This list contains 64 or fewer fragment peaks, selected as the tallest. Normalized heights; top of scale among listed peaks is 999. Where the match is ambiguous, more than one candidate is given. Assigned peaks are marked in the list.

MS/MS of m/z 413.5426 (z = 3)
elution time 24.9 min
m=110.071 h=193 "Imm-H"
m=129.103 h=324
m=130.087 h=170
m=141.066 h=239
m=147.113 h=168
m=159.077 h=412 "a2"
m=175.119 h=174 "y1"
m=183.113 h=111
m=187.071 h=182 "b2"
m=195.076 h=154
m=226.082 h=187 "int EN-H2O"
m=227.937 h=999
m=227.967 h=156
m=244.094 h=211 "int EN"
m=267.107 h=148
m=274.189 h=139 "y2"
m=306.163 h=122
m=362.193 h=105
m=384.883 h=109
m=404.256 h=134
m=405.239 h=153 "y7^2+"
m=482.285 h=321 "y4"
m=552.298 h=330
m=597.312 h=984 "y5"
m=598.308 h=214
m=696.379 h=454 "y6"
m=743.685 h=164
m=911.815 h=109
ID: GEENLVDAHVR
P(correct): 99%
Modified residues: none
Formula: C51H83N17O19
Monoisotopic mass: 1237.6051 Da
Error: +0.7 ppm
Bonds covered: 7 of 10
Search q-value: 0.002
Observed mass: 1237.606 Da

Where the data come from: Species in the dataset: Mus musculus and Heterocephalus glaber. Digest: trypsin. The fragmentation method was HCD, and the measurements were made on Orbitrap Exploris 480.